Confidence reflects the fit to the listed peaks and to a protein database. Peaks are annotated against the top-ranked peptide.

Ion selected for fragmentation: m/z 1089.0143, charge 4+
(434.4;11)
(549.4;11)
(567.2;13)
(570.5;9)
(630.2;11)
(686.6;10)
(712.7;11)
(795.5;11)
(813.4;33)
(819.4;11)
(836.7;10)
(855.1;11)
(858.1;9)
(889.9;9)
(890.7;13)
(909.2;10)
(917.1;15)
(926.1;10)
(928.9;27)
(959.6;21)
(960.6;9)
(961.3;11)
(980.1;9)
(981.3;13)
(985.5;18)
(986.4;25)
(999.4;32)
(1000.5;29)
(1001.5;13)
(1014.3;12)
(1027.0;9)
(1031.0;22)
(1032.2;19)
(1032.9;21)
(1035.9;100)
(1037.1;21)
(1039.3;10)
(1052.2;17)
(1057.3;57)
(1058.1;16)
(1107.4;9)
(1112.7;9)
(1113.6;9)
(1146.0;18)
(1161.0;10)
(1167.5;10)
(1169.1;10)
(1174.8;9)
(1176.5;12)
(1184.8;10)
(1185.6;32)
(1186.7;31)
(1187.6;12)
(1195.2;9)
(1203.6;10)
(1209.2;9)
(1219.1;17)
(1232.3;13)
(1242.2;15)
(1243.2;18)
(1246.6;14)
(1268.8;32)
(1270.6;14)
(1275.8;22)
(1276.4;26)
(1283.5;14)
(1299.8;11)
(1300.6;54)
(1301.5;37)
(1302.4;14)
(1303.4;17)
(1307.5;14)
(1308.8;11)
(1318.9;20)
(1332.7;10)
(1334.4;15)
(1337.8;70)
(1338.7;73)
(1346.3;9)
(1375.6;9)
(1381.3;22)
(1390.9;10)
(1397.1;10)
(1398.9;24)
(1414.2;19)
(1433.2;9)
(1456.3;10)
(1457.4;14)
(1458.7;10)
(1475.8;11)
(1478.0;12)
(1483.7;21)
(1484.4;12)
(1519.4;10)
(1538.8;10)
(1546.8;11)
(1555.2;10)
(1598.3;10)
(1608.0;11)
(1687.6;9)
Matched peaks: 1337.8 -> y37+++; 1057.3 -> b30+++; 1300.6 -> y11; 1301.5 -> y11 13C; 813.4 -> y7; 1268.8 -> y22++; 999.4 -> y8; 1185.6 -> y10; 1219.1 -> y21++; 1242.2 -> b23++ or y34+++; 1246.6 -> b12; 1283.5 -> y11-NH3; 1478.0 -> b28++; 549.4 -> y5; 1397.1 -> y24++; 1332.7 -> y23++; 1113.6 -> b11-H2O
Interpretation: TLKGETTTEAVDAATAEKVFKQYANDNGVDGEWTYDDATK
Chance of being right: 99%
Modifications: none
Elemental formula: C188H286N48O71
Mass error: +0.8 ppm
Protein match: Immunoglobulin G-binding protein G (spg, P06654)
Protein positions: 237-276
Observed mass: 4352.028 Da

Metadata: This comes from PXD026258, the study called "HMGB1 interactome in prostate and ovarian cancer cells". Sample origin: Homo sapiens. Sample details: material: cancer cells. Digest: trypsin. The peptide ions were fragmented by CID; the mass spectrometer was LTQ Orbitrap Velos. Fragment m/z values are accurate only to about 0.5.